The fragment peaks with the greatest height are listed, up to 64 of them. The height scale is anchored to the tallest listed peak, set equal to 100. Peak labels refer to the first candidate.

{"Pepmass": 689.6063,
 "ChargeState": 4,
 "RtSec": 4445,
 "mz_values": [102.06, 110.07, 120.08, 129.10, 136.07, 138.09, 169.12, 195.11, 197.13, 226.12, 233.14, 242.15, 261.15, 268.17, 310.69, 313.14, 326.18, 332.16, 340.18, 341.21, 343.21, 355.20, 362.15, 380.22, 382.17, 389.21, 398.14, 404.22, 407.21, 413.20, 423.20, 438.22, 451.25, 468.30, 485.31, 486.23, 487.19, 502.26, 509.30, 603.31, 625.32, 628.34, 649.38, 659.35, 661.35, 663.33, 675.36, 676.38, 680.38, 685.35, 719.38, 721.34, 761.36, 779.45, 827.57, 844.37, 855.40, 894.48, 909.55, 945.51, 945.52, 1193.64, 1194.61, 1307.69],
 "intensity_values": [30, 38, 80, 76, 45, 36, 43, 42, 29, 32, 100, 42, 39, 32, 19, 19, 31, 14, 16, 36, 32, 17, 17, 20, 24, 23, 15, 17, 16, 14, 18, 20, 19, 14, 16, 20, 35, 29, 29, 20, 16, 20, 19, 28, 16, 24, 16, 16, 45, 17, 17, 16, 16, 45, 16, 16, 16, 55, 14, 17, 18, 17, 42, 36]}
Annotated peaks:
- 120.08: F immonium
- 894.48: y8
- 680.38: y6
- 779.45: y7
- 242.15: LAG internal
- 1194.61: y11
- 110.07: H immonium
- 1307.69: y12
- 343.21: y3
- 326.18: y3-NH3
- 102.06: E immonium
- 502.26: b5
- 685.35: parent-NH3++++
- 719.38: y13-NH3++
- 332.16: b3
First choice: M(+15.99)LAGLENVTDGAIFIGDKDVTHVAPR
P(correct): 90%
Lower-ranked matches: none found
Chemical formula: C120H195N33O39S
Matched intensity: 31%
Cleavages seen: 8 of 25
From protein: Trehalose import ATP-binding protein SugC (Cgl2463, Q8NMV1)
Protein's organism: Corynebacterium glutamicum
Precursor neutral mass: 2754.396 Da
Order not shown by the fragments: M1-A3, G4-L5, E6-F14, G16-K18, T21-V23, A24-R26

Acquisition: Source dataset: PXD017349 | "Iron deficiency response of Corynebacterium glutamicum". Organism: Corynebacterium glutamicum ATCC 13032. Cells disrupted by bead beating; soluble proteins digested in solution with trypsin; ultrafiltered through a 10 kDa filter; nanoLC-MS/MS shotgun (DDA) and SWATH-MS on a TripleTOF 6600. Sample details: strain: ATCC 13032; genotype: wild type; material: cells; medium: glucose minimal medium; time: late exponential phase; treatment: regular iron; dose: 36 µM iron. The digestion used trypsin. The instrument was TripleTOF 6600.